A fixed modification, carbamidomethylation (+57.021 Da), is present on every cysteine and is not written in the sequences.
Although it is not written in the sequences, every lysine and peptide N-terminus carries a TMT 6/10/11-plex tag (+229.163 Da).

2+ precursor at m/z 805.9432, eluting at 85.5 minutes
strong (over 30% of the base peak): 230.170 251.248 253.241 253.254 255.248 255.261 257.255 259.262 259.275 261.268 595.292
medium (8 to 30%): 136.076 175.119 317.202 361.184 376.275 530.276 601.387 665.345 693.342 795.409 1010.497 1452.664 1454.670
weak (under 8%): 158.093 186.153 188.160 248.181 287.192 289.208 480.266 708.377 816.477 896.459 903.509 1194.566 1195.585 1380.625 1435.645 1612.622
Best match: SYDISTNPQK, confident, 99%
Mods: only the fixed ones
Theoretical neutral mass: 1609.8717 Da
Error: +0.1 ppm
Share of listed intensity explained: 24%
Bonds covered: 8 of 9
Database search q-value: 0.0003
Precursor neutral mass: 1609.872 Da
Assigned peaks:
- Imm-Y, 136.076
- tag ion, 230.170
- a1, 289.208
- b1, 317.202
- y1, 376.275
- b2, 480.266
- b3, 595.292
- y3, 601.387
- b4, 708.377
- b5, 795.409
- y5, 816.477
- b6, 896.459
- y6, 903.509
- b7, 1010.497

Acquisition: Organism: Mytilus galloprovincialis. Sample details: material: oocytes; multiplexed conditions: seawater control, DMSO 1.5 M, ethylene glycol 1.5 M, each cryoprotectant with flash freezing or monitored slow freezing; fraction: 4. Proteolysis: trypsin. The peptides were measured on LTQ Orbitrap Elite.